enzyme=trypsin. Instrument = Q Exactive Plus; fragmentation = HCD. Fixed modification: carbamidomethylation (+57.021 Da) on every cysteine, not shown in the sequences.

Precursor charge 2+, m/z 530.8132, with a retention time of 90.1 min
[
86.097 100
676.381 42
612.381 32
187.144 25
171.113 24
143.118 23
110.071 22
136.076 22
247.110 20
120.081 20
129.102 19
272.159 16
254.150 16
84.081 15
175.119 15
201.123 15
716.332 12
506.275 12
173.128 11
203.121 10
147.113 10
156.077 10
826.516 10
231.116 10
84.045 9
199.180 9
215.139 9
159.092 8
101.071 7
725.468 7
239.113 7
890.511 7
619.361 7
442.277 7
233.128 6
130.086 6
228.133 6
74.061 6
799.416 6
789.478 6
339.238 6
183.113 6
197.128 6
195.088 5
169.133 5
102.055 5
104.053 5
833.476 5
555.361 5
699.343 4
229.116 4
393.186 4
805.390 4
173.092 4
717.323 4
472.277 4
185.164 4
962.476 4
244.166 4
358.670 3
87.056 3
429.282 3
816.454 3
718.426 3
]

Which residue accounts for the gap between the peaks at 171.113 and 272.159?
The match is threonine (T): gap 101.046, residue mass 101.048.

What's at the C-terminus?
Residue: arginine (R).

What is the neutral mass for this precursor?
1059.612 Da [(m/z − 1.00728) × 2].

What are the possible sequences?
VATLGLLM(ox)AR
Confidence: almost certain, 99%

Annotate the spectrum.
imm T 74.061, imm L/I 86.097, imm M 104.053, a2 143.118, b2 171.113, y1 175.119, a3 244.166, b3-H2O 254.150, b3 272.159, y4-CH4SO 442.277, y9-H2O++ 472.277, y4 506.275, y5-CH4SO 555.361, y6-CH4SO 612.381, y5 619.361, y6 676.381, y7-CH4SO 725.468, y8-CH4SO 826.516, y8 890.511

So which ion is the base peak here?
The m/z 86.097 peak is imm L/I, meaning the immonium ion of leucine or isoleucine.